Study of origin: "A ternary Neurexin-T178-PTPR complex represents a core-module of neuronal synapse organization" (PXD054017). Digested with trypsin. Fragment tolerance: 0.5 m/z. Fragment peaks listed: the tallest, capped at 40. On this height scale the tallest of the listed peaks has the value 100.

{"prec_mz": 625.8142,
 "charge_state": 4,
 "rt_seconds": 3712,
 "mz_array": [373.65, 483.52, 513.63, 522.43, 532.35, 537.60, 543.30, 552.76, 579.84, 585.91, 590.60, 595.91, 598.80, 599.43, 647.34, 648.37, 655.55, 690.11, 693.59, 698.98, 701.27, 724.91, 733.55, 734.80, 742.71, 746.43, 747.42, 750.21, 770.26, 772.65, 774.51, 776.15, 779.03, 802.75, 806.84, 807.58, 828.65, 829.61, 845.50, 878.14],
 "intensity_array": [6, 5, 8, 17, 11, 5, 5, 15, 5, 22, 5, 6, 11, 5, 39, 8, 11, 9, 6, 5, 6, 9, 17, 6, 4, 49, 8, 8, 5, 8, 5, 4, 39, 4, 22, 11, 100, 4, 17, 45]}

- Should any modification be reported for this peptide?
  Yep: carbamidomethylation on C13.

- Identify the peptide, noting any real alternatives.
    KIFDDAYKSQLSC[+57.0215]VVVDDIER (99%)

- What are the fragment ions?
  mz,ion
532.35,y(4)
647.34,y(5)
746.43,y(6)
845.50,y(7)
598.80,b(10)^2+
655.55,b(11)^2+
779.03,b(13)^2+
828.65,b(14)^2+
878.14,b(15)^2+
585.91,b(15)^3+
552.76,b(14)^3+ or y(9)^2+
648.37,y(5) M+1
747.42,y(6) M+1

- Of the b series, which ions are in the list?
  b10, b11, b13, b14 and b15.